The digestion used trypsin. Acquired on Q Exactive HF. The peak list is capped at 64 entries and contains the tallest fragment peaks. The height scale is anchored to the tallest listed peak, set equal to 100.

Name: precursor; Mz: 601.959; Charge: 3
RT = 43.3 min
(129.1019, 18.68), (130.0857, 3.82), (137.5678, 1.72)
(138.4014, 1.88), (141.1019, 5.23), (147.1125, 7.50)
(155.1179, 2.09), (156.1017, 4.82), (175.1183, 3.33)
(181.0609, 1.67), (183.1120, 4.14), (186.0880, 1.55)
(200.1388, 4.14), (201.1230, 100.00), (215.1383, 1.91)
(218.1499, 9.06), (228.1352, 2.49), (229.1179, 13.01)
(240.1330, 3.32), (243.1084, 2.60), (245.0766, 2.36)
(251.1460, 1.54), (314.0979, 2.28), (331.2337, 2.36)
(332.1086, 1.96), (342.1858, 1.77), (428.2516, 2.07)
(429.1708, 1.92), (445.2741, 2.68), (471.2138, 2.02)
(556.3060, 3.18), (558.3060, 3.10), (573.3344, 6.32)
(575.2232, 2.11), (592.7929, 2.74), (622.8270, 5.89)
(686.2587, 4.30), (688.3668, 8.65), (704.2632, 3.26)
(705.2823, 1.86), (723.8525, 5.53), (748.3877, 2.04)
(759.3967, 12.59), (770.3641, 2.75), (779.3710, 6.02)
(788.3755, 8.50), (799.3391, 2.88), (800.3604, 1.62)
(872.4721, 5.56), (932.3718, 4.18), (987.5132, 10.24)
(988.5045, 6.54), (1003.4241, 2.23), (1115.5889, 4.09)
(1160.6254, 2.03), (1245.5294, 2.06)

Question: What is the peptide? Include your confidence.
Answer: DIESDEKDLADQNIAK [secure]

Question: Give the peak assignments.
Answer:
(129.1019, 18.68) y1-H2O, (130.0857, 3.82) y1-NH3, (137.5678, 1.72) ?
(138.4014, 1.88) ?, (141.1019, 5.23) ?, (147.1125, 7.50) y1
(155.1179, 2.09) ?, (156.1017, 4.82) ?, (175.1183, 3.33) ?
(181.0609, 1.67) ?, (183.1120, 4.14) ?, (186.0880, 1.55) ?
(200.1388, 4.14) y2-H2O, (201.1230, 100.00) a2, (215.1383, 1.91) ?
(218.1499, 9.06) y2, (228.1352, 2.49) int. NI, (229.1179, 13.01) b2
(240.1330, 3.32) ?, (243.1084, 2.60) int. QN, (245.0766, 2.36) int. DE
(251.1460, 1.54) ?, (314.0979, 2.28) int. ESD-H2O, (331.2337, 2.36) y3
(332.1086, 1.96) int. ESD, (342.1858, 1.77) ?, (428.2516, 2.07) y4-NH3
(429.1708, 1.92) int. ADQN, (445.2741, 2.68) y4, (471.2138, 2.02) ?
(556.3060, 3.18) y5-NH3, (558.3060, 3.10) y10++, (573.3344, 6.32) y5
(575.2232, 2.11) ?, (592.7929, 2.74) ?, (622.8270, 5.89) y11++
(686.2587, 4.30) ?, (688.3668, 8.65) y6, (704.2632, 3.26) ?
(705.2823, 1.86) ?, (723.8525, 5.53) y13++, (748.3877, 2.04) ?
(759.3967, 12.59) y7, (770.3641, 2.75) ?, (779.3710, 6.02) y14-H2O++
(788.3755, 8.50) y14++, (799.3391, 2.88) b7-H2O, (800.3604, 1.62) ?
(872.4721, 5.56) y8, (932.3718, 4.18) b8, (987.5132, 10.24) y9
(988.5045, 6.54) ?, (1003.4241, 2.23) ?, (1115.5889, 4.09) ?
(1160.6254, 2.03) ?, (1245.5294, 2.06) ?

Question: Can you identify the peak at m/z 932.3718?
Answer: For m/z 932.3718, the assignment is b8: the first 8 residues (DIESDEKD), charge 1+.